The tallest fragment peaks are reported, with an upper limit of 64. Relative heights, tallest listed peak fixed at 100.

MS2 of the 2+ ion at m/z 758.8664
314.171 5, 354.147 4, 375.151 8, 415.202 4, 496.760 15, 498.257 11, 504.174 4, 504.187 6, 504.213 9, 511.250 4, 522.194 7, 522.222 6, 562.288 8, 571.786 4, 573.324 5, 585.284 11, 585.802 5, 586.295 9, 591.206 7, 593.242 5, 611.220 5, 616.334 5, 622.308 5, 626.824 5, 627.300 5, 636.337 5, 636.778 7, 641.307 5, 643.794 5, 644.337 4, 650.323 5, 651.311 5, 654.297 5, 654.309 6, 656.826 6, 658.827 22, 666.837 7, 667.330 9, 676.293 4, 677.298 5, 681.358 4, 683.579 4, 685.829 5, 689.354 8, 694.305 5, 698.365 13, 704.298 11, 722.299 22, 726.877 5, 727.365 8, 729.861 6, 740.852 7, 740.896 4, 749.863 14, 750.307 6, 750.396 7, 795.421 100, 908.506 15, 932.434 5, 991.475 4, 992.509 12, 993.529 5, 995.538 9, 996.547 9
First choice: AESSM[+15.9949]SLPLSYTSK
Probability correct: 99%
Error: +3.7 ppm
Matched intensity: 51%
Bonds covered: 8 of 13
Observed mass: 1515.718 Da
Order not shown by the fragments: A1-E2, Y11-K14
Assigned peaks: 375.15 = b4, 498.26 = y4, 504.17 = b5-H2O, 562.29 = int PLSYT, 571.79 = y10 2+, 585.28 = y5, 591.21 = b6-H2O, 626.82 = y12-CH4SO 2+, 658.83 = y12 2+, 694.31 = a7, 698.37 = y6, 704.30 = b7-H2O, 722.30 = b7, 749.86 = precursor-H2O 2+, 795.42 = y7, 908.51 = y8, 932.43 = b9, 995.54 = y9, 996.55 = y9 iso1

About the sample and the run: The material is from Phocaeicola dorei CL02T00C15. The sample: strain: CL02T00C15; medium: SAB+ broth. Digestion: trypsin. Acquisition was done on timsTOF Pro.